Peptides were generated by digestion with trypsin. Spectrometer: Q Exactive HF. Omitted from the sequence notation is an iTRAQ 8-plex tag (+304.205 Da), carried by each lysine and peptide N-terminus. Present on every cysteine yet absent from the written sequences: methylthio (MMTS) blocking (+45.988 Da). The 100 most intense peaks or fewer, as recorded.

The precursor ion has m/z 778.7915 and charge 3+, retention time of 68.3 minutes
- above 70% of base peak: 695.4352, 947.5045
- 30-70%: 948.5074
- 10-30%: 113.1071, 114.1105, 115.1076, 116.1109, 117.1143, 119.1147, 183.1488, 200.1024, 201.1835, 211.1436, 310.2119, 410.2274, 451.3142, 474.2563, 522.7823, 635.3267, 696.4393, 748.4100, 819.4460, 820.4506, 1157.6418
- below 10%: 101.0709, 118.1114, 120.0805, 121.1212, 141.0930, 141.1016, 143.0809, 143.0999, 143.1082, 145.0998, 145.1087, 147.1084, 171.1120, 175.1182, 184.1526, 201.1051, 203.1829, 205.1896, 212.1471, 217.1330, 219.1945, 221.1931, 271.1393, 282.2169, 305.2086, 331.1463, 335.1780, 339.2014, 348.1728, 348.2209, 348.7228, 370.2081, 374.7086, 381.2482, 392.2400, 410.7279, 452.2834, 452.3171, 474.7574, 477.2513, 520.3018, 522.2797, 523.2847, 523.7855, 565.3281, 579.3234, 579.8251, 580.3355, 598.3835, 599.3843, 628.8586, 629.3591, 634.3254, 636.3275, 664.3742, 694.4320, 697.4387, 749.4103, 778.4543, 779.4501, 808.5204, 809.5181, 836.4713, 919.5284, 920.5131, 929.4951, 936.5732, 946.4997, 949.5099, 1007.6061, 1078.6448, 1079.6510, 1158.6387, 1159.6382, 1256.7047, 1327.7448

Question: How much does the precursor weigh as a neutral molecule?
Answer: Taking the proton mass 1.00728 off the m/z and then multiplying by 3 gives 2333.353 Da.

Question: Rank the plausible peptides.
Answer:
1. SQDLAQPLVAAQIPFK (near certain, 99%)

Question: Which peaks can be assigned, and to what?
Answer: b6 (947.5045), y3 (695.4352), b6 isotope (948.5074), b5 (819.4460), y3 isotope (696.4393), y1 (451.3142), int(PL-CO) (183.1488), int(PL) (211.1436), b3 (635.3267), b4 (748.4100), reporter ion (116.1109), reporter ion (115.1076), int(PLV) (310.2119), b8 (1157.6418), reporter ion (117.1143), int(AQ) (200.1024), reporter ion (114.1105), reporter ion (113.1071), reporter ion (119.1147), b5 isotope (820.4506), imm Q (101.0709), reporter ion (118.1114), reporter ion (121.1212), y2 (598.3835), b6 2nd isotope (949.5099), y4 (808.5204), int(PLVA) (381.2482), y3 2nd isotope (697.4387), y3(2+) (348.2209), y10(2+) (694.4320), int(AAQ) (271.1393), b9 (1256.7047), b8 isotope (1158.6387), b1 (392.2400), b4 isotope (749.4103), int(AA) (143.0809), intact tag (305.2086), y6 (1007.6061), int(AQ) isotope (201.1051), b3 isotope (636.3275), int(PL) isotope (212.1471), int(PLVAA) (452.2834), y5 (936.5732), int(PL-CO) isotope (184.1526), int(QPL) (339.2014), y2 isotope (599.3843), y7 (1078.6448), y4 isotope (809.5181), y3(2+) isotope (348.7228), y7 isotope (1079.6510), b10 (1327.7448), b8 2nd isotope (1159.6382), int(VAAQ) (370.2081), y1 isotope (452.3171), int(VA) (171.1120), b2 (520.3018), b6-H2O (929.4951)